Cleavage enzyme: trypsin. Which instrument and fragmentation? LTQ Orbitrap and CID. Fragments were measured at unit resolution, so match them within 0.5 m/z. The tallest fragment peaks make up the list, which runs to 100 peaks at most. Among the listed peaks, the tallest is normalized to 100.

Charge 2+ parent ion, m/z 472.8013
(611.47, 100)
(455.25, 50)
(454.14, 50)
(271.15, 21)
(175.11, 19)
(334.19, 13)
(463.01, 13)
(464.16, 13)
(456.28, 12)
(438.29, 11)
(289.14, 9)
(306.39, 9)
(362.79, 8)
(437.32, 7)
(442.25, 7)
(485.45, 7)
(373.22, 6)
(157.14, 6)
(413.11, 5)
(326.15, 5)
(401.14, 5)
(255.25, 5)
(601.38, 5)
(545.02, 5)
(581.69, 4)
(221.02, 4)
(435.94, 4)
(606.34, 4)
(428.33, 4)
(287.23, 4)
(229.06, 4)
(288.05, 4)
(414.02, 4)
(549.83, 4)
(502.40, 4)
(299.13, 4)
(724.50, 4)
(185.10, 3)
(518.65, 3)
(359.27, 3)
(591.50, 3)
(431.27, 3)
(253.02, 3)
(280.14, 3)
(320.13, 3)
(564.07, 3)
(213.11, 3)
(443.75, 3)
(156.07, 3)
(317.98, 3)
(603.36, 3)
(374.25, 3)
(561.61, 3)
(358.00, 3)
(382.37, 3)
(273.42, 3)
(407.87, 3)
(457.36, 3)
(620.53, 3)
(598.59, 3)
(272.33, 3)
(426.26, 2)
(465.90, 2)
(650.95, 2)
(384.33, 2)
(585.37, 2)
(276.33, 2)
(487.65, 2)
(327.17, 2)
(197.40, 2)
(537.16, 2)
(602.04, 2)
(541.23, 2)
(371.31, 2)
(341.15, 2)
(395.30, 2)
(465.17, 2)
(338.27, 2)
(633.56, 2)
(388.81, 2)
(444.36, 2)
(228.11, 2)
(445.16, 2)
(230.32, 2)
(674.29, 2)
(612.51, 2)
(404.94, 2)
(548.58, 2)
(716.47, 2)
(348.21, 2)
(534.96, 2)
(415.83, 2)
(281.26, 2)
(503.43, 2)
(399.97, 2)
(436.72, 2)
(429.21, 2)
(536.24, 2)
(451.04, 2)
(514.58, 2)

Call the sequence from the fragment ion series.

The precursor at m/z 472.8013 with charge 2+ has a neutral mass of 943.588 Da.

y ions, from the C-terminus, starting at water plus a proton (19.018):
y1 175.11: +156.09 = R
y? 611.47: +436.36 = a gap of unknown composition
y? 724.50: +113.03 = L/I
Gap between the last y ion and the whole peptide (MH+): 220.10 = perhaps G + Y (order unknown)

In the b series, reading runs from the N-terminus and begins at a proton (1.007):
b2 221.02: +220.01 = perhaps G + Y (order unknown)
b3 334.19: +113.17 = L/I
b4 431.27: +97.08 = P

Across the two ladders, b 431.27 to the complement of y 175.11: 339.22 = a gap of unknown composition

So far the sequence reads <220.01>LP<339.22>R, with masses in place of the unread parts. Leu and Ile weigh the same, so both are written L.

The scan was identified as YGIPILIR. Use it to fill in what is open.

220.01 = YG (calculated 220.085)
339.22 = ILI (calculated 339.252)
The whole peptide comes to 943.585 Da, against 943.588 measured.

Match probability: 98%
Fragment annotation: 175.11 y1 | 611.47 y5 | 724.50 y6 | 362.79 y6^2+ | 221.02 b2 | 334.19 b3 | 431.27 b4 | 271.15 y2-17 | 306.39 y5^2+ or a3 | 612.51 y5 isotope